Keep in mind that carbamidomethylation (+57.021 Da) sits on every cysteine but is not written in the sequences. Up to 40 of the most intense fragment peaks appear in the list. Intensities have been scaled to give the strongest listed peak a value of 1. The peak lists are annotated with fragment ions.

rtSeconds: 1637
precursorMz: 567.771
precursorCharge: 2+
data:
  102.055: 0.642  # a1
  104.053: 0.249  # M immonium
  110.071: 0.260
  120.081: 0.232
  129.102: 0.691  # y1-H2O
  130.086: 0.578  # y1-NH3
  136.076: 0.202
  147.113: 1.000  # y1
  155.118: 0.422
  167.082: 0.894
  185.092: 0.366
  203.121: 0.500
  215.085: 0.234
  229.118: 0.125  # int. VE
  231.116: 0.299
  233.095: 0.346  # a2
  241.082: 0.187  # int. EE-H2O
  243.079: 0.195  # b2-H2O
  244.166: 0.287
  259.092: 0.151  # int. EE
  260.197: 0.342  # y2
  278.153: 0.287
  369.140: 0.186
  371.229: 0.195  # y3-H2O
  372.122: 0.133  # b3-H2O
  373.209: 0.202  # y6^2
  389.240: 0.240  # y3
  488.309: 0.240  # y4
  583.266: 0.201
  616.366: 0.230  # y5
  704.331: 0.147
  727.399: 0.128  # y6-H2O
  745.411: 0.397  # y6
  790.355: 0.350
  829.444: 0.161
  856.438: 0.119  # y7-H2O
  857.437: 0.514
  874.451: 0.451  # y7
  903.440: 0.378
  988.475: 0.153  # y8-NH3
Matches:
#1 EMEEQVEIK | 99%
Formula: C47H79N11O19S
Theoretical neutral mass: 1133.5274 Da
Source protein: Ecotropic viral integration site 5 protein homolog (EVI5, O60447)
Residues: 422-430
Taxon: Homo sapiens
Precursor neutral mass: 1133.527 Da
Residues the ladder does not order: E1-M2

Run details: Derived from Homo sapiens. Sample conditions: method: Q Exactive, LC-MS/MS. Digest: trypsin. Method used for fragmentation: HCD.